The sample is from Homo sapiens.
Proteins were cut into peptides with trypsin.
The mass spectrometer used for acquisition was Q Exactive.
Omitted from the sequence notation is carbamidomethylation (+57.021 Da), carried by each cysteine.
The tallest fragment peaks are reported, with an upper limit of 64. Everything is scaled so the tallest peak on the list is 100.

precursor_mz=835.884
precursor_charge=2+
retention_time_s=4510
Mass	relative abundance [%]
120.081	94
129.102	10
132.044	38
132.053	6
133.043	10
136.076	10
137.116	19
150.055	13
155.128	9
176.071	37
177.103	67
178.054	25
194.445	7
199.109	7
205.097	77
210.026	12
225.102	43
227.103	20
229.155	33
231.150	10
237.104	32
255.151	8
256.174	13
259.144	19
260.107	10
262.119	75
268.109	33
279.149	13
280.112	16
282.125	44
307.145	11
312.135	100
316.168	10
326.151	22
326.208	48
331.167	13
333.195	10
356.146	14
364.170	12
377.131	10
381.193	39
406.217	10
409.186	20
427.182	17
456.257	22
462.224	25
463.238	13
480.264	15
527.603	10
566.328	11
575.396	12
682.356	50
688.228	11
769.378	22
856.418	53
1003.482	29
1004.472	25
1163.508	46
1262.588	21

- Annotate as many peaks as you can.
  155.128: y1 +K(+8.01), 256.174: y2 +T, 456.257: y4 +EA, 682.356: y6 +PE, 769.378: y7 +S, 856.418: y8 +S, 1003.482: y9 +F, 1163.508: y10 +C, 1262.588: y11 +V, 205.097: b2 +GF, 262.119: b3 +G, 409.186: b4 +F, 137.116: y1-H2O, 177.103: a2, 381.193: a4, 356.146: internal PEE, 427.182: internal PEEA, 120.081: F immonium, 133.043: C(cam) immonium

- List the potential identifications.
  GFGFVCFSSPEEATK(+8.01)
Confidence: 99%

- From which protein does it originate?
  Polyadenylate-binding protein 1 (PABPC1, P11940), residues 334 to 348; the same sequence is also encoded elsewhere (other genes: 3).